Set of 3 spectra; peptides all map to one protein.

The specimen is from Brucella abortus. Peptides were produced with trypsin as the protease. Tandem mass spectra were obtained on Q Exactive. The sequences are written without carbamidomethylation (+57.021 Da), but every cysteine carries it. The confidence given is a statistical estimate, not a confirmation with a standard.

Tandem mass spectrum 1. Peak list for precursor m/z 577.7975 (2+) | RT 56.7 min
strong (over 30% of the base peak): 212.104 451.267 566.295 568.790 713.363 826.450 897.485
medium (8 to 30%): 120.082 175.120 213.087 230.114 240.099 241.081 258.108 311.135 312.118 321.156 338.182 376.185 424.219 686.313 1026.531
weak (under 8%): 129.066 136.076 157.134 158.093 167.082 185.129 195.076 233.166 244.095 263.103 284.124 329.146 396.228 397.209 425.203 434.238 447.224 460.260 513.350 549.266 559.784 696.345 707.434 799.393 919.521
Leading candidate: QEALFDIYR [almost certain, 99%]
Ions assigned: 713.363 is y5; 897.485 is y7; 451.267 is y3; 566.295 is y4; 826.450 is y6; 568.790 is prec-H2O++; 240.099 is b2-H2O; 175.120 is y1; 311.135 is b3-H2O; 312.118 is b3-NH3; 321.156 is y2-NH3; 686.313 is b6-H2O; 258.108 is b2; 1026.531 is y8; 120.082 is F immonium; 241.081 is b2-NH3; 230.114 is a2; 338.182 is y2; 376.185 is internal-LFD; 424.219 is b4-H2O; 329.146 is b3; 136.076 is Y immonium; 157.134 is internal-AL-CO; 185.129 is internal-AL; 425.203 is b4-NH3; 447.224 is internal-ALFD; 799.393 is b7-H2O; 549.266 is y4-NH3; 434.238 is y3-NH3; 263.103 is internal-FD; 158.093 is y1-NH3

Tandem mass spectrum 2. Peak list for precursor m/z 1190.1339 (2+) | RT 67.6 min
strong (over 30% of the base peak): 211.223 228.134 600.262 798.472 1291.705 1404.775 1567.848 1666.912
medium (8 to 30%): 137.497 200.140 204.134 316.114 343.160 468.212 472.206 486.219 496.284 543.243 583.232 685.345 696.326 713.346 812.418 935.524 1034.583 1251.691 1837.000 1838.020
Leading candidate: NLDEAGIVYIGAEVHPGDILVGK [almost certain, 99%]
Ions assigned: 798.472 is y8; 1291.705 is y13; 1567.848 is y15; 1666.912 is y16; 600.262 is b6; 1404.775 is y14; 228.134 is b2; 713.346 is b7; 1034.583 is y10; 935.524 is y9; 204.134 is y2; 200.140 is a2; 812.418 is b8; 696.326 is b7-NH3; 472.206 is b4; 1837.000 is y18; 543.243 is b5; 583.232 is b6-NH3; 343.160 is b3; 316.114 is internal-DEA

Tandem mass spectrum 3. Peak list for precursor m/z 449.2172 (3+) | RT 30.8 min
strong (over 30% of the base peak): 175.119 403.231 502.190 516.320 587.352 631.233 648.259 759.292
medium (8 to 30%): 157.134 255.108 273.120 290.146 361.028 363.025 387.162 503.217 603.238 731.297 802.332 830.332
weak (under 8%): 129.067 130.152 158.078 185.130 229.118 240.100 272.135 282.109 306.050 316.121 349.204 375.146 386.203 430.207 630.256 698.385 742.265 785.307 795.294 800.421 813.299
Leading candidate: DRDDEQAILDR [almost certain, 99%]
Ions assigned: 403.231 is y3; 516.320 is y4; 175.119 is y1; 502.190 is b4; 587.352 is y5; 631.233 is b5; 759.292 is b6; 830.332 is b7; 290.146 is y2; 802.332 is a7; 273.120 is y2-NH3; 255.108 is b2-NH3; 603.238 is a5; 387.162 is b3; 157.134 is internal-AI-CO; 731.297 is a6; 813.299 is b7-NH3; 698.385 is y6-NH3; 316.121 is b5++; 386.203 is y3-NH3; 272.135 is b2; 349.204 is y6-H2O++; 742.265 is b6-NH3; 185.130 is internal-AI; 229.118 is internal-LD

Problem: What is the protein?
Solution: DNA-directed RNA polymerase subunit beta (rpoB, Q57CP8).

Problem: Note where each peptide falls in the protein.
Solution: QEALFDIYR (370-378), NLDEAGIVYIGAEVHPGDILVGK (873-895), DRDDEQAILDR (968-978).

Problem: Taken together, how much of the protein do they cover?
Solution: Residues covered: 43; residues in the protein: 1377; coverage: 3%.